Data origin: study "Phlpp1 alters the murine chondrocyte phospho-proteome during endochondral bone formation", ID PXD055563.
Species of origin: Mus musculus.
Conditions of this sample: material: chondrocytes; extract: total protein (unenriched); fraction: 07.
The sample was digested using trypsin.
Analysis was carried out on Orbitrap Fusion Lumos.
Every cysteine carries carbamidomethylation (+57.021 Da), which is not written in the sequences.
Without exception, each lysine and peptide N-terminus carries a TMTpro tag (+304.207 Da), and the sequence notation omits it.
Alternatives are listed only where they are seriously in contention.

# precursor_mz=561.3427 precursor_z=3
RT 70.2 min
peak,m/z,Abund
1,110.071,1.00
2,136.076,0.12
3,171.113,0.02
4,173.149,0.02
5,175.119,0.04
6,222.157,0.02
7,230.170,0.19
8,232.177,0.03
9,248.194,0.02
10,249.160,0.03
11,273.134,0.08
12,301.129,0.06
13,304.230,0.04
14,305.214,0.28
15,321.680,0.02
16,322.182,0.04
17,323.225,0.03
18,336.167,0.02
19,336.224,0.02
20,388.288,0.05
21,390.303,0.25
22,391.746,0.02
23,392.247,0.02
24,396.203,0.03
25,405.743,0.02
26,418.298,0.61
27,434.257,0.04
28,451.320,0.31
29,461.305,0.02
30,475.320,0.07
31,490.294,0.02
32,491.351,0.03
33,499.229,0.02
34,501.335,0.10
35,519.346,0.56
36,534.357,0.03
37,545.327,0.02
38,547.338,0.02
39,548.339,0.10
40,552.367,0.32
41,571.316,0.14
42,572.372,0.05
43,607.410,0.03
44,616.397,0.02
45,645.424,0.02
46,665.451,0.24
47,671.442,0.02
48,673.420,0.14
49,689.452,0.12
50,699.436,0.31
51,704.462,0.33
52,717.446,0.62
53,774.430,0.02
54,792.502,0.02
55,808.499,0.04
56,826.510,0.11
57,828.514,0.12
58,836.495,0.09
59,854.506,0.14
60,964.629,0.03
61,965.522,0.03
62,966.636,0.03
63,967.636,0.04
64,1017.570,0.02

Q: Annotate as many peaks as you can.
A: y1 at 451.32; y2 at 552.37; y3 at 665.45; y4 at 828.51; b1 at 418.30; b2 at 519.35; b3 at 616.40; b4 at 717.45; b5 at 854.51; b6 at 1017.57; y2-18 at 534.36; b2-18 at 501.34; b4-18 at 699.44; b5-18 at 836.50; a1 at 390.30; a2 at 491.35; a4 at 689.45; a5 at 826.51; int(HY-28) at 273.13; int(HY) at 301.13; int(PTH) at 336.17; int(PTHY) at 499.23; imm H at 110.07; imm Y at 136.08; whole tag at 305.21

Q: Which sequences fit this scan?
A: LTPTHYLTK (confident)

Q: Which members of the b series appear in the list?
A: b1, b2, b3, b4, b5 and b6.

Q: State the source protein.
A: Dolichyl-diphosphooligosaccharide--protein glycosyltransferase subunit 2 (Rpn2, Q9DBG6), residues 23 to 31.

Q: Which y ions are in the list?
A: y1, y2, y3 and y4.

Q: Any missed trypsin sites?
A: No missed cleavages.